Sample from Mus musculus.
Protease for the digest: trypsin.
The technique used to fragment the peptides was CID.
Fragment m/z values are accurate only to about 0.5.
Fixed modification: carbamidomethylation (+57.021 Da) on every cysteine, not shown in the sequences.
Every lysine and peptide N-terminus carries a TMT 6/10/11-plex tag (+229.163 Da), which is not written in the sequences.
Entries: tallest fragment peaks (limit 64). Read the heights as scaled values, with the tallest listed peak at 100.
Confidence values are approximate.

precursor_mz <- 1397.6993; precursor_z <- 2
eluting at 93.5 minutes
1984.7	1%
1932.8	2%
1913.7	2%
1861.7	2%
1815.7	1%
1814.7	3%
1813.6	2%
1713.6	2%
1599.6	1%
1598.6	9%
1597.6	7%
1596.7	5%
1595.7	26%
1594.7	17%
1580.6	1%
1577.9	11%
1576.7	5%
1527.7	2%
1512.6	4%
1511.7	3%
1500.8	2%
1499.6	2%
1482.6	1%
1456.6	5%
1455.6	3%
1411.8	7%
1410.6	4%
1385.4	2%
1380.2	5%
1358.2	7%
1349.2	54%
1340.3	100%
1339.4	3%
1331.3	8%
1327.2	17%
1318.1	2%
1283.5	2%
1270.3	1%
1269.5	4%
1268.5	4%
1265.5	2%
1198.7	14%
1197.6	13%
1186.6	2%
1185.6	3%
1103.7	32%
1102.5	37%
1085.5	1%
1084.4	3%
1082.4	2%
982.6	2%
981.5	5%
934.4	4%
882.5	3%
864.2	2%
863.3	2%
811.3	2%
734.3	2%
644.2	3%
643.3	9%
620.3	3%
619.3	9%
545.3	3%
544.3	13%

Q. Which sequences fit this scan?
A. QADVPAAVTDAAATT(ph)PAAEDAATK (high)

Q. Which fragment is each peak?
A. 1349.2 (p-H3PO4++), 1102.5 (y9), 1103.7 (y9 isotope), 1594.7 (b15-H3PO4), 544.3 (b3), 1197.6 (b10), 619.3 (y4), 643.3 (b4), 1597.6 (y14), 981.5 (b8), 934.4 (y7), 1268.5 (b11), 1512.6 (b14 isotope), 1410.6 (b13), 1511.7 (b14), 545.3 (b3 isotope), 620.3 (y4 isotope), 882.5 (b7), 644.2 (b4 isotope), 1185.6 (y10-H3PO4), 1084.4 (y9-H2O), 1455.6 (y12), 734.3 (y5), 811.3 (b6), 982.6 (b8 isotope), 1499.6 (y14-H3PO4), 1265.5 (y10-H2O), 1283.5 (y10), 1186.6 (y10-H3PO4 isotope)

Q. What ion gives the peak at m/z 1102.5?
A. For m/z 1102.5, the assignment is y9: the last 9 residues (PAAEDAATK), charge 1+.